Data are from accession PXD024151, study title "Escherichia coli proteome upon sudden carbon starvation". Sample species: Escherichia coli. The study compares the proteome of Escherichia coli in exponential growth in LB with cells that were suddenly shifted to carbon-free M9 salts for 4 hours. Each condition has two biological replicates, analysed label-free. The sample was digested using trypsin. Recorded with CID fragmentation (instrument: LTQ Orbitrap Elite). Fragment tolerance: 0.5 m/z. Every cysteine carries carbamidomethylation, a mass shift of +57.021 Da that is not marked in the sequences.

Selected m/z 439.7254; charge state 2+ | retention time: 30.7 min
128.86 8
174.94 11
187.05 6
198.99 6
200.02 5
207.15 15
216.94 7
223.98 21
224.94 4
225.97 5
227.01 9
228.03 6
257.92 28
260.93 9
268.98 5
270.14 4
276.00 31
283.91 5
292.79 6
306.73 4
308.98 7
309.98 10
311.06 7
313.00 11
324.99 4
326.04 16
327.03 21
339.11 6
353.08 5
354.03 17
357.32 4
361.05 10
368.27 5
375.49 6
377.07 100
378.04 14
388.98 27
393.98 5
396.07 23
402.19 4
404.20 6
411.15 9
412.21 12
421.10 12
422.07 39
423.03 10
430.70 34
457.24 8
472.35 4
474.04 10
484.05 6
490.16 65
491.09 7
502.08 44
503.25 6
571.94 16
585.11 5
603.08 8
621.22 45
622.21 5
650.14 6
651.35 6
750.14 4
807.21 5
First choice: AGEMLTTR - near certain, 99%
Mods: none
Elemental formula: C35H63N11O13S
Calculated mass: 877.4328 Da
Share of listed intensity explained: 54%
Bond coverage: 7 of 7
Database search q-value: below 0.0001
Protein: Exodeoxyribonuclease 7 large subunit (xseA, Q8XAB0)
Residues: 425-432
Measured neutral mass: 877.436 Da
Annotation: 128.86 b2; 174.94 y1; 257.92 b3; 276.00 y2; 361.05 a4; 377.07 y3; 378.04 y3 M+1; 388.98 b4; 404.20 y7^2; 430.70 precursor-18^2; 484.05 b5-18; 490.16 y4; 491.09 y4 M+1; 502.08 b5; 503.25 b5 M+1; 585.11 b6-18; 603.08 b6; 621.22 y5; 622.21 y5 M+1; 807.21 y7